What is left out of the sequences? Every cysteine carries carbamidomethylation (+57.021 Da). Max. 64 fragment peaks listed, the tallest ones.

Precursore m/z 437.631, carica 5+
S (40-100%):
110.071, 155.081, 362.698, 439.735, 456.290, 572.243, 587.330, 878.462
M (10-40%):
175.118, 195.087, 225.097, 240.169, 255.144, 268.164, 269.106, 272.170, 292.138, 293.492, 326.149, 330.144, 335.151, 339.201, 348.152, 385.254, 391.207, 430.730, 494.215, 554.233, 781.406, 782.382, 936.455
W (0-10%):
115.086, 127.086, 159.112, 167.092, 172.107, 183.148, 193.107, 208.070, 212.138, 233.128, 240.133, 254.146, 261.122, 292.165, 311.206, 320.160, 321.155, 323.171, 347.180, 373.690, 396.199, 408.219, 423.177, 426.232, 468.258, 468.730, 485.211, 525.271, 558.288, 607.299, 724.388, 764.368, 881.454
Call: SHPYSPLPGLASVPGHMALPR
Posterior probability: 99%
Chemical formula: C99H154N28O26S
Theoretical neutral mass: 2183.1310 Da
Cleavages seen: 15 of 20
Source protein: Fos-related antigen 2 (FOSL2, P15408)
Location: 79-99
Taxon: Homo sapiens
Stretches of unproven order: S1-H2, P3-Y4, P8-G9, A11-V13
Fragment assignments:
110.07: imm H
127.09: internal PG-CO
155.08: internal PG
167.09: internal GH-CO
175.12: y1
195.09: internal GH
225.10: b2
233.13: internal PY-CO
254.15: internal VPG
255.14: y2-NH3
261.12: internal PY
268.16: internal LPG
269.11: internal HM
272.17: y2
292.14: internal PGH
293.49: y8³⁺
326.15: b6-H2O²⁺
330.14: internal PYS-H2O
335.15: b6²⁺
339.20: internal PGLA
348.15: internal PYS
362.70: y6²⁺
385.25: y3
391.21: y7²⁺
423.18: internal PGHM
426.23: internal PGLAS
439.74: y8²⁺
456.29: y4
468.26: y14³⁺
468.73: b9²⁺
485.21: b4
494.22: internal PGHMA
525.27: b10²⁺
554.23: b5-H2O
558.29: internal PYSPL
572.24: b5
587.33: y5
607.30: internal PGHMAL
724.39: y6
764.37: b7-H2O
781.41: y7
782.38: b7
878.46: y8
936.46: b9

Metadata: In terms of species, the sample is from Homo sapiens. Protein digestion was performed with trypsin. Fragmentation type: HCD.